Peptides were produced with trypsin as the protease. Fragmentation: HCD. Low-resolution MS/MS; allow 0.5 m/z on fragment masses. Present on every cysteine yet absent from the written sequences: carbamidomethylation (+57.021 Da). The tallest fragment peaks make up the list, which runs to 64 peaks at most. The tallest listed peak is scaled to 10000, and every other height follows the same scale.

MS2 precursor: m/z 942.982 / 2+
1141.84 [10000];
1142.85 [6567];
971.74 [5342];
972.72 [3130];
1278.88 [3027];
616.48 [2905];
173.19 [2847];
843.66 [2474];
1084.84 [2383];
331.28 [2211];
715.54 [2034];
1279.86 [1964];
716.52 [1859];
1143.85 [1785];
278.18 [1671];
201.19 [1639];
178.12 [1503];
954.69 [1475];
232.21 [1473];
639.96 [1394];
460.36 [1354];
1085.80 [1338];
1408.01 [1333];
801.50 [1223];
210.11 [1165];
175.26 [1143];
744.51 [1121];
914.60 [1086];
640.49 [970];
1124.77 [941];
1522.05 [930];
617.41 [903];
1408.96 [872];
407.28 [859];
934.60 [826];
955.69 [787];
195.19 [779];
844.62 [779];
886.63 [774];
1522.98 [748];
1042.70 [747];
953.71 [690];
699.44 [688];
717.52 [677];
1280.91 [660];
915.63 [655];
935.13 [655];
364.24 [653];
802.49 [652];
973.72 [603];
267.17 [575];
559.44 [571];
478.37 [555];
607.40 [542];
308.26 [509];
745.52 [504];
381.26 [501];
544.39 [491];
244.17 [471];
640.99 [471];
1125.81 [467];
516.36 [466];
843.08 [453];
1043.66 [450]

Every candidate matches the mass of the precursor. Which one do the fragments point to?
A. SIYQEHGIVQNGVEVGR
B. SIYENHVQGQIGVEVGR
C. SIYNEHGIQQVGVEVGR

Pick C, SIYNEHGIQQVGVEVGR. The b and y ion matches total 10 for A, 19 for B and 24 for C.

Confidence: confident, 99%
Annotation: a2 at 173.19, y1 at 175.26, b2 at 201.19, y2 at 232.21, y3 at 331.28, b3 at 364.24, y4 or b4-18 at 460.36, b4 at 478.37, y5 at 559.44, b5 at 607.40, y6 at 616.48, y6 13C at 617.41, y12(2+) at 639.96, y7 at 715.54, b6 at 744.51, b6 13C at 745.52, b7 at 801.50, b7 13C at 802.49, y15(2+) at 843.08, y8 at 843.66, y8 13C at 844.62, a8 at 886.63, b8 at 914.60, b8 13C at 915.63, y9-18 at 953.71, y9-17 at 954.69, y9-17 13C at 955.69, y9 at 971.74, y9 13C at 972.72, b9 at 1042.70, b9 13C at 1043.66, y10 at 1084.84, y10 13C at 1085.80, y11-17 at 1124.77, y11-17 13C at 1125.81, y11 at 1141.84, y11 13C at 1142.85, y12 at 1278.88, y12 13C at 1279.86, y13 at 1408.01, y13 13C at 1408.96, y14 at 1522.05, y14 13C at 1522.98